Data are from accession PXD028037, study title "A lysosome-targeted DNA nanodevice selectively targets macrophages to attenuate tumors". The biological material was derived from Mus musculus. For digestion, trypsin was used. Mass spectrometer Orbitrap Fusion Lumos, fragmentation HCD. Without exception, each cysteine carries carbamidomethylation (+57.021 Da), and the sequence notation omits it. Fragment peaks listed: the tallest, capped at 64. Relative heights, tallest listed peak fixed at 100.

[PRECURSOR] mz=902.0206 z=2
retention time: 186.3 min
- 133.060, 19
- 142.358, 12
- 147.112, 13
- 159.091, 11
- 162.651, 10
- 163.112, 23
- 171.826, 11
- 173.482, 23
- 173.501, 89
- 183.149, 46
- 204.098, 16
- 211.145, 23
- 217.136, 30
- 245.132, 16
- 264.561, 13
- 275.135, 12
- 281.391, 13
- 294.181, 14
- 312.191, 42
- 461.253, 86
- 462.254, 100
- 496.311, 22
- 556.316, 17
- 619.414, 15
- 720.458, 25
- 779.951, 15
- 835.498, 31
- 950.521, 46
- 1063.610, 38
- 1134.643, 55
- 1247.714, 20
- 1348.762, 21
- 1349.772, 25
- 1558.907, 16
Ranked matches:
#1 MIPITLALDN[+0.9840]TLFLVK | very strong
Modifications: deamidation on N10; Formula: C85H143N17O23S; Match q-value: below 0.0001; Precursor neutral mass: 1802.027 Da; Order not fixed by the main ion series: M1-I2, P3-I4, L12-V15
Peak assignments: y1+ at 147.112; a2+ at 217.136; b2+ at 245.132; internal-PIT-H2O at 294.181; internal-PIT at 312.191; internal-PITLA at 496.311; b5+ at 556.316; y5+ at 619.414; y6+ at 720.458; y14++ at 779.951; y7+ at 835.498; y8+ at 950.521; y9+ at 1063.610; y10+ at 1134.643; y11+ at 1247.714; y12+ at 1348.762; y12+ iso1 at 1349.772; y14+ at 1558.907